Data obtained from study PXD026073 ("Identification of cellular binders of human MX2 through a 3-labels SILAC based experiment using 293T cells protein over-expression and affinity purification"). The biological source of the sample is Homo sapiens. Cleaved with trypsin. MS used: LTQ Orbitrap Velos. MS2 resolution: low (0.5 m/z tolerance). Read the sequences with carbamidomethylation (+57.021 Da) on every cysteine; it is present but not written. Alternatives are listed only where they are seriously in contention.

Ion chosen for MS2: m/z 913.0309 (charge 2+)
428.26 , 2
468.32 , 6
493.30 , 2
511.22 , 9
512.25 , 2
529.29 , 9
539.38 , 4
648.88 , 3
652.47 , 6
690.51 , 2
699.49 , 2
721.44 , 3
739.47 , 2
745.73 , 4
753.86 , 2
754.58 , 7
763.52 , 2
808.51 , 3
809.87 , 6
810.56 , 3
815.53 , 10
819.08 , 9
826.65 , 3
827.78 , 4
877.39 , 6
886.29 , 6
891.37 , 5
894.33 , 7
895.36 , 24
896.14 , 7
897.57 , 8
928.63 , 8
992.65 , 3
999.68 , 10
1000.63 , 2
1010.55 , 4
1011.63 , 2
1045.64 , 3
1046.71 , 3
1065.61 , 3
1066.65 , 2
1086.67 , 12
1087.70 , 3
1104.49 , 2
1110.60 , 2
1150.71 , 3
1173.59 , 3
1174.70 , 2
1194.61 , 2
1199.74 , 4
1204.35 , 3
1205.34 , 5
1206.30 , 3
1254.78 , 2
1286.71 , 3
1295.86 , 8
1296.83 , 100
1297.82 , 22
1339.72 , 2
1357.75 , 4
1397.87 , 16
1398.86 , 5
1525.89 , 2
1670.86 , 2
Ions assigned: 428.26 -> b4 | 468.32 -> y4 | 511.22 -> b5-H2O | 529.29 -> b5 | 539.38 -> y5 | 648.88 -> y12²⁺ | 652.47 -> y6 | 699.49 -> y13²⁺ | 721.44 -> b7-H2O | 739.47 -> b7 | 763.52 -> y14²⁺ | 808.51 -> b8-H2O | 815.53 -> y7 | 819.08 -> y15-H2O²⁺ | 897.57 -> b9 | 928.63 -> y8 | 992.65 -> b10-H2O | 999.68 -> y9 | 1000.63 -> y9 M+1 | 1010.55 -> b10 | 1011.63 -> b10 M+1 | 1086.67 -> y10 | 1087.70 -> y10 M+1 | 1173.59 -> b11 | 1174.70 -> b11 M+1 | 1199.74 -> y11 | 1286.71 -> b12 | 1296.83 -> y12 | 1297.82 -> y12 M+1 | 1339.72 -> b13-H2O | 1357.75 -> b13 | 1397.87 -> y13 | 1398.86 -> y13 M+1 | 1525.89 -> y14 | 1670.86 -> b16
Peptide call: VAEQTPLSALYLASLIK(+8)
How sure: very strong
Also possible: none in contention
Elemental formula: C78[13C]6H141N17[15N]2O25; Calculated monoisotopic mass: 1824.0488 Da; Intensity explained: 68%; Backbone bonds with an ion: 12 of 16; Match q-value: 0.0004; From protein: Aldehyde dehydrogenase X, mitochondrial (ALDH1B1, P30837); Location: 210-226; Precursor neutral mass: 1824.047 Da; Residues the ladder does not order: V1-E3, S14-I16